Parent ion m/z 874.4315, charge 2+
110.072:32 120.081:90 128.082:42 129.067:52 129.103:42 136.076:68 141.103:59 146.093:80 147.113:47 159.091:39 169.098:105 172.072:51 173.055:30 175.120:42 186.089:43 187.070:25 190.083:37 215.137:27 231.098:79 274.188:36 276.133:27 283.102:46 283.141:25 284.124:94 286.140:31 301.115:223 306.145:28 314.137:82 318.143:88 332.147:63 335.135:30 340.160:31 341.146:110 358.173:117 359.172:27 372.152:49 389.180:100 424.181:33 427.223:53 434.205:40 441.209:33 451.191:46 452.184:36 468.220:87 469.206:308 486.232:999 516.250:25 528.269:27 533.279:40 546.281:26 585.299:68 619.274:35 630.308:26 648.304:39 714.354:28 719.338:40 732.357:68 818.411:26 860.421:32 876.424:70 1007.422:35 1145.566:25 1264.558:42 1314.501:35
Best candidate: TETITGFQVDAVPANGQ
Match confidence: near certain, 99%
Next best: none found
Modified residues: none | Elemental formula: C75H118N20O28 | Backbone bonds with an ion: 8 of 16 | Taxon: Homo sapiens | Peptide ends: one end was not made by the enzyme | Order taken from the database: T1-E2, I4-T5, F7-A11, N15-Q17
Labelled peaks: 486.23: y5, 469.21: y5-NH3, 301.12: y3-NH3, 169.10: internal PA, 389.18: y4, 120.08: imm. F, 318.14: y3, 314.14: b3-H2O, 231.10: b2, 732.36: b7-H2O, 585.30: y6, 332.15: b3, 141.10: internal PA-CO, 427.22: b4-H2O, 129.07: y1-H2O, 172.07: internal NG, 372.15: y4-NH3, 186.09: y2-H2O, 434.21: internal TGFQ, 860.42: b8-H2O, 286.14: internal VDA, 306.15: internal TGF, 276.13: internal FQ, 528.27: b5-H2O, 546.28: b5, 283.14: internal PAN, 1145.57: y11, 187.07: y2-NH3

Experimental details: The biological material was derived from Homo sapiens. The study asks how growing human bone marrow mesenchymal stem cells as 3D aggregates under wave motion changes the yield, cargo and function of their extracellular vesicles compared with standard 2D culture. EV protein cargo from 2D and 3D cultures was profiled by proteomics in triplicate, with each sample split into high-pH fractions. The sample: strain: primary bone marrow mesenchymal stem cells; material: extracellular vesicles from conditioned medium; treatment: 3D dynamic aggregate culture; medium: alpha-MEM with 10% EV-depleted fetal bovine serum; extract: PEG precipitation, S-trap digest, high pH reversed-phase fractionation. Proteins were proteolysed with trypsin. Spectra were acquired on Q Exactive HF.